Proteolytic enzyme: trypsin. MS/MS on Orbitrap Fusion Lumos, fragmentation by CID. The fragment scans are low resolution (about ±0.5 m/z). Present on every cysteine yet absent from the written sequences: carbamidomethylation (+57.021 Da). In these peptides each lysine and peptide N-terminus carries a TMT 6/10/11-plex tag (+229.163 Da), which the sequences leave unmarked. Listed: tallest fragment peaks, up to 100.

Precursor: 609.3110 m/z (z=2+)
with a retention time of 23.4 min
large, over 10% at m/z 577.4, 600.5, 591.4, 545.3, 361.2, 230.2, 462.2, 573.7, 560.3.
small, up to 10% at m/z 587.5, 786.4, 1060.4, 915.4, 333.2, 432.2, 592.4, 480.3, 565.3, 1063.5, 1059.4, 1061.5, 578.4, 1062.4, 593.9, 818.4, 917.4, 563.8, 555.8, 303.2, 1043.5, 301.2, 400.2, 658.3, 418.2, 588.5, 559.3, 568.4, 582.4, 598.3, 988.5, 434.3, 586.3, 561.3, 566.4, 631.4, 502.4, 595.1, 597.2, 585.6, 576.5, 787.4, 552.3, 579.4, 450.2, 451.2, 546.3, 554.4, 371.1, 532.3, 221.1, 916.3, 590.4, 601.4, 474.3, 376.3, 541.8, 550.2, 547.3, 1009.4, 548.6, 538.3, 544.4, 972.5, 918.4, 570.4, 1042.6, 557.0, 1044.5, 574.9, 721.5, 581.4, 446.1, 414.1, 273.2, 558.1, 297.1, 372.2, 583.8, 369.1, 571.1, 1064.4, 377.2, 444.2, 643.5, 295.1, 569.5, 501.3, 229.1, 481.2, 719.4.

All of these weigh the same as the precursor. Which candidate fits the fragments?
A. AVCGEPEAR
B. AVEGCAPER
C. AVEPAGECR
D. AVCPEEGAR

Option: D; peptide: AVCPEEGAR. Ion matches (b and y): 9 for A, 6 for B, 7 for C and 12 for D.

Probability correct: 0.99
Interpreted peaks: precursor-H2O^2 600.5, b3 560.3, b5 786.4, b6 915.4, y4 432.2, y7 818.4, y8 917.4, y3 303.2, b8 1043.5, b1 301.2, b2 400.2, y6 658.3, b5 M+1 787.4, b6 M+1 916.3, y8 M+1 918.4, b8 M+1 1044.5